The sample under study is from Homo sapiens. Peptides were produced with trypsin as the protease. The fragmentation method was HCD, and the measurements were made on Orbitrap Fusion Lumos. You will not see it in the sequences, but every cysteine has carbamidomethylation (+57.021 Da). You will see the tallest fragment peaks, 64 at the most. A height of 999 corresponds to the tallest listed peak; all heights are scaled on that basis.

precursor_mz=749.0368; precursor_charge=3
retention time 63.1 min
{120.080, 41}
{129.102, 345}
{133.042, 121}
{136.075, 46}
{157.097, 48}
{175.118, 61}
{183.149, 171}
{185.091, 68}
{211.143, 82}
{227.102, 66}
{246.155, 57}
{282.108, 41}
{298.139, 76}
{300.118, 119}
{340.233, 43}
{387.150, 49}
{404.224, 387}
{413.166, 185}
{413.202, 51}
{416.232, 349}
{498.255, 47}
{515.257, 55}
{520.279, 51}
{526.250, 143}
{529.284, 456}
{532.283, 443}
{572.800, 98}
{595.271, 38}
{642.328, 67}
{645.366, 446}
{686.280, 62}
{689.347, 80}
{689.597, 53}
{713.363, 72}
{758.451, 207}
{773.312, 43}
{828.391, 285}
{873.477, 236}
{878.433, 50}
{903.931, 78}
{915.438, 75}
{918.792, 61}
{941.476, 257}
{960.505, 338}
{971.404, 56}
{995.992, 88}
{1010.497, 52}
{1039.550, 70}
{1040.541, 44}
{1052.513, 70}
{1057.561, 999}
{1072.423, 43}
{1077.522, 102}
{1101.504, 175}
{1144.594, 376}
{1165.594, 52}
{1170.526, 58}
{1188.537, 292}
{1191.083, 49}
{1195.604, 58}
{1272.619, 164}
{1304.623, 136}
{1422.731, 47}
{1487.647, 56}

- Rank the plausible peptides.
  KMGVPEADLCSPSDLLQGTAR (confidence 99%)

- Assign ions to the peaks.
  int GV-CO = 129.102, imm. C(cam) = 133.042, int GV = 157.097, y1+ = 175.118, int SP = 185.091, int PE = 227.102, y2+ = 246.155, int PSD-H2O = 282.108, int PEA = 298.139, int PSD = 300.118, int SPSD = 387.150, y4+ = 404.224, int PEAD = 413.166, int PSDL = 413.202, b4+ = 416.232, y5-NH3+ = 515.257, y10-H2O++ = 520.279, int PEADL = 526.250, y10++ = 529.284, y5+ = 532.283, y11++ = 572.800, b6+ = 642.328, y6+ = 645.366, int PEADLC = 686.280, b7+ = 713.363, y7+ = 758.451, b8+ = 828.391, y8+ = 873.477, y17++ = 915.438, b9+ = 941.476, y9+ = 960.505, y10-H2O+ = 1039.550, y10-NH3+ = 1040.541, y10+ = 1057.561, b10+ = 1101.504, y11+ = 1144.594, b11-H2O+ = 1170.526, b11+ = 1188.537, y12+ = 1304.623, b14+ = 1487.647

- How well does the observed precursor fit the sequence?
  The theoretical value, m/z 749.0366, yields a relative error of +0.3 ppm.